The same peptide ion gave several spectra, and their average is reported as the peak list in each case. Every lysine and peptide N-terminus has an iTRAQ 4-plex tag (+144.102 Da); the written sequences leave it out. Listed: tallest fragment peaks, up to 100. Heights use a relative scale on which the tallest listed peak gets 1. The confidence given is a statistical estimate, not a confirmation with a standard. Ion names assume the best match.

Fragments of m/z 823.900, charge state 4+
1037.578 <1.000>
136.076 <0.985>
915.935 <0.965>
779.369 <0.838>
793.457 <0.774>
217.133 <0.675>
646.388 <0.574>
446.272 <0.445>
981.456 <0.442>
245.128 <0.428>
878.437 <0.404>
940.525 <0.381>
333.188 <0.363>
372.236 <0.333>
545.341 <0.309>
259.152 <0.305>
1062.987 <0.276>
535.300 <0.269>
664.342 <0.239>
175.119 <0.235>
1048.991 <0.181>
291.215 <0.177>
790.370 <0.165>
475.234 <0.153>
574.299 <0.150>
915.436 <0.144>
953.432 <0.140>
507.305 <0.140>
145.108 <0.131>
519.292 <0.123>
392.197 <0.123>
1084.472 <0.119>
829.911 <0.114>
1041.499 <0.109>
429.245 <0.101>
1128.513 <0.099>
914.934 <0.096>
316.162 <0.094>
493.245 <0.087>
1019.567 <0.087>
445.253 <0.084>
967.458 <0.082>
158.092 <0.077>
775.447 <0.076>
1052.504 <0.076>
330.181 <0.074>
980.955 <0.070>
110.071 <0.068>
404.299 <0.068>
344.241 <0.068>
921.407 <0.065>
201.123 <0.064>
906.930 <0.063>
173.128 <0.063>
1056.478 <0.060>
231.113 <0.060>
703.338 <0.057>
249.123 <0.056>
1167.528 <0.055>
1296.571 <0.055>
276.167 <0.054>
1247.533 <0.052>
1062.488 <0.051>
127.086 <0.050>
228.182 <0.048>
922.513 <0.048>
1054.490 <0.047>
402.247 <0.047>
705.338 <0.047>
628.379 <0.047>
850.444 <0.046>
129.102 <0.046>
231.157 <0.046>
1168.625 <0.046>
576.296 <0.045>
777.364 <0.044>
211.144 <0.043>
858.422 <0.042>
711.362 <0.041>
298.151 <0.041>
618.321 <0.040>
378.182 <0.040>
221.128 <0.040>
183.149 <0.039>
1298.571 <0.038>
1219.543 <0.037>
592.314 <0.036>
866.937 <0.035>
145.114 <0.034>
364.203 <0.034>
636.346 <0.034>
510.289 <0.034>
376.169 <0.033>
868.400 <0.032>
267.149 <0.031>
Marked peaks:
- y9, 1037.58
- imm(Y), 136.08
- b13(2+), 915.94
- b5, 779.37
- y7, 793.46
- internal PF-CO, 217.13
- y6, 646.39
- y4, 446.27
- b14(2+), 981.46
- internal PF, 245.13
- b6, 878.44
- y8, 940.53
- y3, 333.19
- b2, 372.24
- y5, 545.34
- b1, 259.15
- b15(2+), 1062.99
- b3, 535.30
- b4, 664.34
- y1, 175.12
- internal EKGD, 574.30
- a3, 507.31
- cleaved tag, 145.11
- y9(2+), 519.29
- internal PFF, 392.20
- b11(2+), 829.91
- b7, 1041.50
- y4-NH3, 429.25
- y3-NH3, 316.16
- internal PFFT, 493.25
- y9-H2O, 1019.57
- internal KGD, 445.25
- y1-NH3, 158.09
- y7-H2O, 775.45
- a2, 344.24
- internal TV, 201.12
- b13-H2O(2+), 906.93
- internal TV-CO, 173.13
- internal FT-H2O, 231.11
- internal FT, 249.12
- y2, 276.17
- y8-H2O, 922.51
- internal EK, 402.25
- y6-H2O, 628.38
- a6, 850.44
- a1, 231.16
- y10, 1168.63
- y10-NH3(2+), 576.30
- b12(2+), 858.42
- internal SEEK, 618.32
- internal FT-CO, 221.13
- internal PFFTV, 592.31
- a4, 636.35
- y9-H2O(2+), 510.29
- internal MPF, 376.17
Proposed peptide: NLYEDVYSEEKGDMYMPFFTVLGTR
Conf.: near certain, 99%
Elemental formula: C144[13C]6H222N32[15N]2O45S2 | Intensity explained: 82% | From protein: Glideosome-associated protein 50 (GAP50, Q8I2X3) | Position in protein: 82-106 | Stretches of unproven order: S8-K11

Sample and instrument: Sample source (organism): Plasmodium falciparum. Frag. method: HCD.